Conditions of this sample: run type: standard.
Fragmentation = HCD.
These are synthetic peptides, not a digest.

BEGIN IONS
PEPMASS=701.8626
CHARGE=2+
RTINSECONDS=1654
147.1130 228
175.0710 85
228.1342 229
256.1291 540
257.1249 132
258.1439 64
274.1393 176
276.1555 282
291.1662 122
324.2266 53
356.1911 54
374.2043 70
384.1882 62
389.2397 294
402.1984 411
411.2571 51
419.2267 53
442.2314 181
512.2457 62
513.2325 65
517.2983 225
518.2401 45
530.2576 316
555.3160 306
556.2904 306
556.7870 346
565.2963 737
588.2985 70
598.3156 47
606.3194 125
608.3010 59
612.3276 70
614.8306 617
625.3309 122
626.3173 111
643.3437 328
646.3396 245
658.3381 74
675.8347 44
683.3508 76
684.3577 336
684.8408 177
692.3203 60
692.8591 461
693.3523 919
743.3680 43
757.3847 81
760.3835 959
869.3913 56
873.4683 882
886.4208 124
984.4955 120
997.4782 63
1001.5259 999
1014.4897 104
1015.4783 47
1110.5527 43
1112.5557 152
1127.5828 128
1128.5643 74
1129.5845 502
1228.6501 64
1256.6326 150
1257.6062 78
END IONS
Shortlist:
  SSVQQLNEQLEK [secure]
Modifications: none | Formula: C58H99N17O23 | Theoretical neutral mass: 1401.7100 Da | Intensity explained: 83% | Neutral mass: 1401.711 Da | Order not fixed by the main ion series: none
Peak assignments: y1 (147.1130), y2 (276.1555), y3 (389.2397), y4 (517.2983), y5 (646.3396), y6 (760.3835), y7 (873.4683), y8 (1001.5259), y9 (1129.5845), y9 2+ (565.2963), y10 (1228.6501), y10 2+ (614.8306), b2 (175.0710), b3 (274.1393), b4 (402.1984), b5 (530.2576), b6 (643.3437), b7 (757.3847), b8 (886.4208), b9 (1014.4897), y2-H2O (258.1439), y8-NH3 (984.4955), y9-NH3 (1112.5557), y9-H2O 2+ (556.2904), y9-NH3 2+ (556.7870), y10-NH3 2+ (606.3194), b3-H2O (256.1291), b4-H2O (384.1882), b5-H2O (512.2457), b5-NH3 (513.2325), b6-H2O (625.3309), b6-NH3 (626.3173), b10-NH3 (1110.5527), a4 (374.2043), parent-H2O 2+ (692.8591), parent-NH3 2+ (693.3523), VQ internal (228.1342), QQ internal (257.1249), VQQ internal (356.1911)